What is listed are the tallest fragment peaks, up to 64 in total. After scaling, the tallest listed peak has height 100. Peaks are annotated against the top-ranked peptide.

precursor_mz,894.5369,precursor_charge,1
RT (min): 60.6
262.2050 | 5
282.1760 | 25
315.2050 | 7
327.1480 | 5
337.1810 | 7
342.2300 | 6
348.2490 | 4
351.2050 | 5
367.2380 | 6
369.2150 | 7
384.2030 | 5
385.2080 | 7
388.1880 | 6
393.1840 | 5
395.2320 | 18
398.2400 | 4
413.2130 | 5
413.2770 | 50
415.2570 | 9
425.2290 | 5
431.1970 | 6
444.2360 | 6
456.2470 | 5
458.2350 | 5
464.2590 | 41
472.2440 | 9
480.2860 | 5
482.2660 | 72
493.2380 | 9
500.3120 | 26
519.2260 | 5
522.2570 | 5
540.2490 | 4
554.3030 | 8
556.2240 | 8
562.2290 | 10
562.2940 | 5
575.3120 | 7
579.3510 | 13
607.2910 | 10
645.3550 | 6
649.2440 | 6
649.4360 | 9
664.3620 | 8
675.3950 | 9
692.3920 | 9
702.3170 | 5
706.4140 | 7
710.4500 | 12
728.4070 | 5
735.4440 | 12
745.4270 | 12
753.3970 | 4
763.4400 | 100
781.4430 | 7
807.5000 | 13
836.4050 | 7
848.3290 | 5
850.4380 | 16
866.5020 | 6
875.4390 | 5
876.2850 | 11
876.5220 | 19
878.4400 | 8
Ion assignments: {"367.2380": "a4", "369.2150": "internal SPLA", "395.2320": "b4", "413.2770": "y4", "464.2590": "b5-H2O", "482.2660": "b5", "500.3120": "y5", "579.3510": "internal PLSPLA", "692.3920": "b7", "710.4500": "y7", "735.4440": "a8", "745.4270": "b8-H2O", "763.4400": "b8", "807.5000": "y8", "876.5220": "precursor-H2O"}
Best match: SPPLSPLAL (0.99)
PTMs: none | Monoisotopic mass: 893.5222 Da | Matched intensity: 55% | Bond coverage: 6 of 8 | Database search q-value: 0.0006 | Protein match: FH2 domain-containing protein 1 (FHDC1, Q9C0D6) | Location: 660-668 | Species: Homo sapiens

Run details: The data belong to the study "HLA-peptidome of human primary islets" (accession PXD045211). In terms of species, the sample is from Homo sapiens. Conditions of this sample: material: pancreatic islets; clinical group: non-diabetic donor; treatment: none (untreated); extract: HLA class I-bound peptides (W6/32 immunoprecipitation). The workflow contained no protease digestion step. These spectra were measured on timsTOF SCP.